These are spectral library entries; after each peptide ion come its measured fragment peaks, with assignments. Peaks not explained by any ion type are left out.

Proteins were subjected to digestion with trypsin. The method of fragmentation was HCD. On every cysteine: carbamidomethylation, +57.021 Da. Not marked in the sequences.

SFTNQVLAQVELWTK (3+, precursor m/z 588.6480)
129.102; I=193 "y1-H2O"
147.113; I=259 "y1"
157.134; I=186 "internal-LA-CO"
159.092; I=530 "imm. W"
185.129; I=207 "internal-LA"
200.104; I=206 "internal-AQ"
200.140; I=197 "internal-QV-CO"
201.124; I=181 "internal-VE-CO"
207.113; I=999 "a2"
215.139; I=211 "internal-EL-CO"
216.099; I=236 "internal-TN"
228.135; I=138 "internal-QV"
229.119; I=207 "internal-VE"
235.108; I=644 "b2"
243.111; I=170 "internal-NQ"
243.134; I=150 "internal-EL"
248.161; I=417 "y2"
299.172; I=175 "internal-AQV"
300.170; I=133 "internal-LW"
336.156; I=124 "b3"
339.167; I=172 "internal-QVE-H2O"
342.205; I=143 "internal-VEL"
344.157; I=214 "internal-TNQ"
357.177; I=186 "internal-QVE"
434.241; I=571 "y3"
443.243; I=141 "y7-H2O(2+)"
450.200; I=119 "b4"
547.325; I=294 "y4"
560.247; I=125 "b5-H2O"
578.260; I=318 "b5"
658.355; I=206 "y5-H2O"
659.314; I=201 "b6-H2O"
660.308; I=201 "b6-NH3"
676.363; I=633 "y5"
677.334; I=287 "b6"
773.393; I=140 "b7-NH3"
775.433; I=611 "y6"
886.474; I=280 "y7-NH3"
903.503; I=252 "y7"
974.527; I=292 "y8"
1087.620; I=216 "y9"
Confidence: 0.99

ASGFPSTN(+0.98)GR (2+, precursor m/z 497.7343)
70.063; I=71 "imm. P"
120.083; I=648 "imm. F"
131.084; I=144 "a2"
141.068; I=107 "b2-H2O"
158.095; I=37 "y1-NH3"
159.079; I=205 "b2"
175.120; I=87 "y1"
198.088; I=481 "b3-H2O"
216.098; I=197 "b3"
232.141; I=624 "y2"
316.654; I=341 "y6(2+)"
329.160; I=30 "y3-H2O"
335.172; I=283 "a4"
347.167; I=97 "y3"
363.169; I=26 "b4"
448.215; I=87 "y4"
535.247; I=171 "y5"
614.293; I=47 "y6-H2O"
615.278; I=39 "y6-NH3"
632.300; I=999 "y6"
836.386; I=71 "y8"
Confidence: 0.99

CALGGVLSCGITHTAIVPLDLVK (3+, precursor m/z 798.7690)
185.129; I=86 "internal-AL"
197.129; I=147 "internal-VP"
201.124; I=72 "internal-LS"
204.081; I=999 "a2"
214.119; I=105 "internal-GGV"
215.139; I=99 "internal-IT"
232.075; I=932 "b2"
242.150; I=105 "internal-ALG"
246.181; I=192 "y2"
326.172; I=485 "internal-PLD"
345.160; I=534 "b3"
359.267; I=131 "y3"
425.240; I=67 "internal-VPLD"
439.257; I=213 "internal-PLDL"
474.294; I=100 "y4"
538.325; I=91 "internal-PLDLV"
684.431; I=631 "y6"
783.496; I=124 "y7"
818.960; I=83 "y15(2+)"
862.482; I=203 "y16(2+)"
896.582; I=72 "y8"
919.015; I=225 "y17(2+)"
967.619; I=158 "y9"
997.064; I=98 "y19(2+)"
1025.574; I=277 "y20(2+)"
1068.677; I=121 "y10"
1082.117; I=150 "y21(2+)"
1205.738; I=103 "y11"
1306.778; I=160 "y12"
Confidence: 0.99

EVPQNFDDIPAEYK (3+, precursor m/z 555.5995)
120.081; I=350 "imm. F"
129.102; I=115 "y1-H2O"
130.087; I=68 "y1-NH3"
136.076; I=139 "imm. Y"
141.102; I=121 "internal-PA-CO"
147.113; I=125 "y1"
169.097; I=209 "internal-PA"
198.124; I=62 "internal-PQ-CO"
201.087; I=27 "internal-AE"
201.124; I=387 "a2"
211.108; I=70 "b2-H2O"
226.119; I=356 "internal-PQ"
229.119; I=66 "b2"
231.061; I=26 "internal-DD"
234.124; I=47 "internal-NF-CO"
243.108; I=29 "internal-QN"
262.118; I=47 "internal-NF"
263.102; I=39 "internal-FD"
292.166; I=40 "y2-H2O"
293.114; I=33 "internal-EY"
298.140; I=466 "internal-PAE"
304.158; I=314 "y5(2+)"
310.176; I=340 "y2"
340.162; I=371 "internal-PQN"
378.129; I=34 "internal-FDD"
421.208; I=143 "y3-H2O"
439.219; I=88 "y3"
461.203; I=138 "internal-PAEY"
487.232; I=102 "internal-PQNF"
492.173; I=52 "internal-NFDD"
510.256; I=189 "y4"
589.298; I=37 "y5-H2O"
602.259; I=120 "internal-PQNFD"
607.309; I=999 "y5"
717.284; I=531 "internal-PQNFDD"
720.394; I=73 "y6"
835.420; I=76 "y7"
950.448; I=74 "y8"
Confidence: 0.99